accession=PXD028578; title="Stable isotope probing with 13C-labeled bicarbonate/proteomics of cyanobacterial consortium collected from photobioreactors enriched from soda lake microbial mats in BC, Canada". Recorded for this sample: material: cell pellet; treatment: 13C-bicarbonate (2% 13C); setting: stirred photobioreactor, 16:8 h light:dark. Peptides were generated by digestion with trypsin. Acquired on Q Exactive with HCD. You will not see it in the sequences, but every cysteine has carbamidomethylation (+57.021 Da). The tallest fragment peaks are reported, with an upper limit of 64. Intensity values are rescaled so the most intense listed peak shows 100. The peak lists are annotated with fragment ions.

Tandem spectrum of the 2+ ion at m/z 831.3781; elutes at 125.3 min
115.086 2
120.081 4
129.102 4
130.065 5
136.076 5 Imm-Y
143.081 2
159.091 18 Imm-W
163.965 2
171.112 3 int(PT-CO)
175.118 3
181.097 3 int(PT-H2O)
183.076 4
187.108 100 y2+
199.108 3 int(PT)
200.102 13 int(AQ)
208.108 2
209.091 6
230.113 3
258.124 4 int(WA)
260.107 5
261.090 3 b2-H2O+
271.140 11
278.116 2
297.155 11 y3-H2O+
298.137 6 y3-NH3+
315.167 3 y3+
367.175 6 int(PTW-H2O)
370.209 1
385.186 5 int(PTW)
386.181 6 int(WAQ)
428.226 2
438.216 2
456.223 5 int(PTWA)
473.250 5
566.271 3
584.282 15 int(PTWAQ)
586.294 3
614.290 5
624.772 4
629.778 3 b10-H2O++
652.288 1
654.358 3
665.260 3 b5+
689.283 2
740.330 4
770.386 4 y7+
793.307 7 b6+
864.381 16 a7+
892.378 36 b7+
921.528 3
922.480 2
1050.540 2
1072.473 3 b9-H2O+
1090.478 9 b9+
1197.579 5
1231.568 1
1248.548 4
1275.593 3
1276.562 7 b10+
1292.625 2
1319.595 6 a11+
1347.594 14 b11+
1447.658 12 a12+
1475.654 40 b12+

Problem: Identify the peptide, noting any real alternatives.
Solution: YDDRDQVPTWAQPA, 0.99